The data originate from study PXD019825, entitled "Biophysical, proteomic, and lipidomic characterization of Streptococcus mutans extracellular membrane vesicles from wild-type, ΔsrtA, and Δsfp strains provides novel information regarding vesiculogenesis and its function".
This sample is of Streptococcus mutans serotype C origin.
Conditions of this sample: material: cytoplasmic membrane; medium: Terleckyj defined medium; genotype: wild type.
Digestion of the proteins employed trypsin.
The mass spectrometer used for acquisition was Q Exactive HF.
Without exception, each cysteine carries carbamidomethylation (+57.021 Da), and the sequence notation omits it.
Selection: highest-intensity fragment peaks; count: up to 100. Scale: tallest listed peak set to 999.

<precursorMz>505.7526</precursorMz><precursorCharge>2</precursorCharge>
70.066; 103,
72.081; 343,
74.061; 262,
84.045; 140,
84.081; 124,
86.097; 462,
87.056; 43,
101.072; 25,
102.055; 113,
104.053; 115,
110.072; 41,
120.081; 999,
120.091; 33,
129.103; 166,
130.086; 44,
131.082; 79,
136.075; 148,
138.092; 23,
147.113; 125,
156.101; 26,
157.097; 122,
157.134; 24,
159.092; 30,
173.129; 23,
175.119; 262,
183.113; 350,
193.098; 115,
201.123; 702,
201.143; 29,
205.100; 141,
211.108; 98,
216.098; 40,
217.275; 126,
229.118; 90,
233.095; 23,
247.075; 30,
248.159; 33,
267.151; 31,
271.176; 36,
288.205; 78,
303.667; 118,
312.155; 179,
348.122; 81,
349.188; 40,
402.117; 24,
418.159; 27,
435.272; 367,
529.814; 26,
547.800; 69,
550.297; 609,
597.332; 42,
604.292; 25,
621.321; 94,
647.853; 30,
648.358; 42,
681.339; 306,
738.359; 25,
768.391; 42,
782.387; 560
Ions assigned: 175.12 = y1, 288.21 = y2, 435.27 = y3, 550.30 = y4, 681.34 = y5, 782.39 = y6, 229.12 = b2, 271.18 = y2-NH3, 211.11 = b2-H2O, 312.16 = b3-H2O, 102.06 = a1, 201.12 = a2, 205.10 = TM-CO internal, 233.10 = TM internal, 247.08 = MD internal, 348.12 = TMD internal, 72.08 = Imm-V, 74.06 = Imm-T, 84.05 = Imm-E-H2O, 86.10 = Imm-L/I, 104.05 = Imm-M, 120.08 = Imm-F
Peptide candidates:
#1 EVTMDFIR, 99%
Modified residues: none | Elemental formula: C44H71N11O14S | Calculated mass: 1009.4903 Da | Share of listed intensity explained: 71% | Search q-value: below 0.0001